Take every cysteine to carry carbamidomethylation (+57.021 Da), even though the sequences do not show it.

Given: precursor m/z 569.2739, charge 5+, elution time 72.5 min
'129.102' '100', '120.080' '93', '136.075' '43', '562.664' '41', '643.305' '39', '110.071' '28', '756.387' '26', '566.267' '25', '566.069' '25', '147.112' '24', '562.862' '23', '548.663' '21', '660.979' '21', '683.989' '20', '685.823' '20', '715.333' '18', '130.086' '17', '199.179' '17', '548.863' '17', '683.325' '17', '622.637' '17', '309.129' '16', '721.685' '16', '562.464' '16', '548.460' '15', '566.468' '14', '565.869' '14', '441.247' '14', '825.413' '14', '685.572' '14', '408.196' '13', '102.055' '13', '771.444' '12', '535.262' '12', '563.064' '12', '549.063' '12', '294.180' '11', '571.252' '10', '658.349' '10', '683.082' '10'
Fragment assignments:
147.11  y1+
294.18  y2+
441.25  y3+
643.31  y5+
756.39  y6+
622.64  y15+++
660.98  y16+++
715.33  y17+++
309.13  b3+
408.20  b4+
129.10  y1-H2O+
130.09  y1-NH3+
565.87  parent-NH3^5
102.06  immonium E
110.07  immonium H
120.08  immonium F
136.08  immonium Y
566.07  parent-NH3^5 M+1
566.27  parent-NH3^5 M+2
566.47  parent-NH3^5 M+3
Candidates: {"NGHVYKYDGFRESEFEKLSDFFK": 0.99}
Modified residues: none
Molecular formula: C132H184N32O39
Theoretical neutral mass: 2841.3398 Da
Error: -2.4 ppm
Intensity explained: 63%
Backbone bonds with an ion: 10 of 22
Species: Homo sapiens
Measured neutral mass: 2841.333 Da
Residues whose order the peaks leave open: N1-H3, Y5-K6, G9-K17, S19-D20

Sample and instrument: organism=Homo sapiens. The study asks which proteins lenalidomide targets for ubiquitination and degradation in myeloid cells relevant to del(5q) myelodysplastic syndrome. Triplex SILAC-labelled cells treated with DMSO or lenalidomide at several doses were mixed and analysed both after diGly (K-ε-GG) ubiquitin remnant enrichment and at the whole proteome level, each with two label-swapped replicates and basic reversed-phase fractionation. Proteins were subjected to digestion with trypsin. Which fragmentation method? HCD.